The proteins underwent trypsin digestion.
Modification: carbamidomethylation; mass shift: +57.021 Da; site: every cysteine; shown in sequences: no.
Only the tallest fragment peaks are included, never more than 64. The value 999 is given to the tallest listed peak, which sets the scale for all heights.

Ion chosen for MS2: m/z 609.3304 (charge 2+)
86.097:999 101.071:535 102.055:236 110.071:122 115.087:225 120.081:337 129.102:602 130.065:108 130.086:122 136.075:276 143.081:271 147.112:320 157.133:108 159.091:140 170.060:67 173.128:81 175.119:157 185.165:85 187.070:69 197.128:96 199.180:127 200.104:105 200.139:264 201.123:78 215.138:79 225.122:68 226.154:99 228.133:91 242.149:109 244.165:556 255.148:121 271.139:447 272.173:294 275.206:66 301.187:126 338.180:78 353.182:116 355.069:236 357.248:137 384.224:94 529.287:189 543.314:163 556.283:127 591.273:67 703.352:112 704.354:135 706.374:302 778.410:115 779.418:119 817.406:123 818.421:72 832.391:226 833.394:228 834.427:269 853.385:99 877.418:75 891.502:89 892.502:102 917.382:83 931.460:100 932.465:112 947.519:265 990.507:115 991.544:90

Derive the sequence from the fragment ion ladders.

The uncharged mass of the precursor at m/z 609.3304 (2+) is 1216.646 Da.

In the y series, reading runs from the C-terminus and begins at water plus a proton (19.018):
y1 147.112: +128.094 = K
y2 244.165: +97.053 = P
y3 357.248: +113.083 = L/I
y? 543.314: +186.066 = a gap (could be W, or A + D, or E + G, in either order)
y? 706.374: +163.060 = Y
y? 834.427: +128.053 = Q
y? 947.519: +113.092 = L/I
From the last y ion up to MH+: 270.13 = a gap (could be N + R, in either order)

b ions read from the N-terminal end; the starting point is a proton (1.007):
b2 143.081: +142.074 = possibly A + A
b3 271.139: +128.058 = Q
b4 384.224: +113.085 = L/I

These steps get as far as [gap 142.074]QLQY[gap 186.066]LPK, leaving the gaps open. L = Leu or Ile.

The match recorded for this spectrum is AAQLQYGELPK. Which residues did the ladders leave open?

Gap 142.074 -> AA (142.074)
Gap 186.066 -> GE (186.064)
The whole peptide comes to 1216.645 Da, against 1216.646 measured.

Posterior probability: 99%
Annotation:
86.097,Imm-L/I
129.102,y1-H2O
244.165,y2
101.071,Imm-Q
271.139,b3
147.112,y1
706.374,y6
136.075,Imm-Y
143.081,b2
834.427,y7
947.519,y8
102.055,Imm-E
115.087,a2
529.287,y9-H2O(2+)
543.314,y5
357.248,y3
817.406,y7-NH3
130.086,y1-NH3
242.149,int QL
200.104,int AQ
226.154,y2-H2O
384.224,b4
187.070,int GE
Apparently also in the isolation window: VRGENFEVLCETIKK, charge 3, m/z 607.99; its peaks: y2 275.206, b5 556.283, b6 703.352, y6 778.410, b7 832.391, b8 931.460